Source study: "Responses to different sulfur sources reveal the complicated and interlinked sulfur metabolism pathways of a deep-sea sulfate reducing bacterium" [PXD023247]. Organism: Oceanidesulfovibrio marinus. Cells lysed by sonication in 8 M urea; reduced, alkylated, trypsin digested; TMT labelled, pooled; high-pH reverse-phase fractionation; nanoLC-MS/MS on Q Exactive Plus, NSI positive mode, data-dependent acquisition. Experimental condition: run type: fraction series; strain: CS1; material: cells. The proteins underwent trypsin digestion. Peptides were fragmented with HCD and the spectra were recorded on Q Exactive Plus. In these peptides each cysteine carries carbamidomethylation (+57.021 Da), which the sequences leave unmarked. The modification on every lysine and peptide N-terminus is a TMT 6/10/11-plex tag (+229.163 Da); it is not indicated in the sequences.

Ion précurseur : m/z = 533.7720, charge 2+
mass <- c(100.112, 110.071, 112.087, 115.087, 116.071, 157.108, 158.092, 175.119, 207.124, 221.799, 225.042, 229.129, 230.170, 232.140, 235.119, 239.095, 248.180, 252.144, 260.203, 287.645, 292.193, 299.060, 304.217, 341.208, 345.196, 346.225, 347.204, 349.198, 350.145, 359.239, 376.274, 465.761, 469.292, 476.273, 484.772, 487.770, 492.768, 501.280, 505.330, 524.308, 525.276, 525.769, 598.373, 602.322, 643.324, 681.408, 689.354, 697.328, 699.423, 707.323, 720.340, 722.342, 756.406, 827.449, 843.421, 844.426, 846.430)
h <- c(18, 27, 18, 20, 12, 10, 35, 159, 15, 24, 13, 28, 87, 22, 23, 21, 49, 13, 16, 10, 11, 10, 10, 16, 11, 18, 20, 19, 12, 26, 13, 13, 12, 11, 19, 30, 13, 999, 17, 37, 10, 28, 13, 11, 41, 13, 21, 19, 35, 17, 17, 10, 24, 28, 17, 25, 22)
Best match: DYPDTAR - 85%
PTMs: only the fixed ones | Elemental formula: C43[13C]4H72N11[15N]O16 | Calculated mass: 1065.5294 Da | Intensity explained: 17% | Backbone bonds with an ion: 3 of 6 | Order not shown by the fragments: Y2-D4, T5-A6
Fragment annotation: imm R-NH3 at 112.09; y1-H2O at 157.11; y1-NH3 at 158.09; y1 at 175.12; y2-NH3 at 229.13; whole tag at 230.17; b1 at 345.20; y3 at 347.20; b4 at 720.34; y6 at 722.34